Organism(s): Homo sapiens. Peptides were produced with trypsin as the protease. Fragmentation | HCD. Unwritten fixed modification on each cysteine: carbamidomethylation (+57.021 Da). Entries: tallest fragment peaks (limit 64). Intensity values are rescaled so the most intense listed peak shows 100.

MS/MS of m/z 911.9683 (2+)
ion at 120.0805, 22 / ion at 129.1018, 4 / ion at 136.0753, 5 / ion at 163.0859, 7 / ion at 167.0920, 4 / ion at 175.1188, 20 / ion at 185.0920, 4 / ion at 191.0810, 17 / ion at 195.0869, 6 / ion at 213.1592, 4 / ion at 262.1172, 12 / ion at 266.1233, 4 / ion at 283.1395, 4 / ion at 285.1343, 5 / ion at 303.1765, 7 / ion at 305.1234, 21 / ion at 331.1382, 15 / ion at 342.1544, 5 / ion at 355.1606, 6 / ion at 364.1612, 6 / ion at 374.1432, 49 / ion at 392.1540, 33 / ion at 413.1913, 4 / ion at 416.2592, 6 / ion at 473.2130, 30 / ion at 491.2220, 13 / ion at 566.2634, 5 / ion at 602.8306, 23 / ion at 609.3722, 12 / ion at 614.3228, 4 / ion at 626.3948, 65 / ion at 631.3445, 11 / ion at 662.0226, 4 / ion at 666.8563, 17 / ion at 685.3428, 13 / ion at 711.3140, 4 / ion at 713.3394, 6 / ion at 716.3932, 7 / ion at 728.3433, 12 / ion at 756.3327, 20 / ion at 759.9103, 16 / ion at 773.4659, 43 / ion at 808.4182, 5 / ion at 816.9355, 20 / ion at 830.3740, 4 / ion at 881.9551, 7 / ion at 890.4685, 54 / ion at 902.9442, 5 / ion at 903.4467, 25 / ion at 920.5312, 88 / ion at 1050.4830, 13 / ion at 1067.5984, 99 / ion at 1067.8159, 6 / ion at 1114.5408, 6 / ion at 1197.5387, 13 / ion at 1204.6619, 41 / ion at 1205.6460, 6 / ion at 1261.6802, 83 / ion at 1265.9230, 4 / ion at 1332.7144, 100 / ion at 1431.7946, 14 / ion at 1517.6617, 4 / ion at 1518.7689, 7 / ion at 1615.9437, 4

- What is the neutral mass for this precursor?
  By the relation M = (m/z − 1.00728) × 2, M is 1821.922 Da.

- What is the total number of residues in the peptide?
  Residue count: 15.

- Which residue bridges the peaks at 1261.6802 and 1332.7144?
  Observed difference: 71.0342. Matching residue: alanine (A). Residue mass: 71.0371.

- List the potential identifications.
  (+43.01)-FNSVAGHFFFPLLQR
How sure: 99%

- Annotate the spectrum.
  175.1188 (y1+), 303.1765 (y2+), 416.2592 (y3+), 626.3948 (y5+), 773.4659 (y6+), 920.5312 (y7+), 1067.5984 (y8+), 1204.6619 (y9+), 602.8306 (y9++), 1261.6802 (y10+), 631.3445 (y10++), 1332.7144 (y11+), 666.8563 (y11++), 1431.7946 (y12+), 716.3932 (y12++), 759.9103 (y13++), 816.9355 (y14++), 191.0810 (b1+), 305.1234 (b2+), 392.1540 (b3+), 491.2220 (b4+), 756.3327 (b7+), 1050.4830 (b9+), 1197.5387 (b10+), 609.3722 (y5-NH3+), 808.4182 (y14-NH3++), 374.1432 (b3-H2O+), 473.2130 (b4-H2O+), 163.0859 (a1+), 364.1612 (a3+), 728.3433 (a7+), 903.4467 (precursor-NH3++), 167.0920 (internal GH-CO), 195.0869 (internal GH), 266.1233 (internal AGH), 285.1343 (internal HF), 342.1544 (internal GHF), 413.1913 (internal AGHF), 120.0805 (F immonium)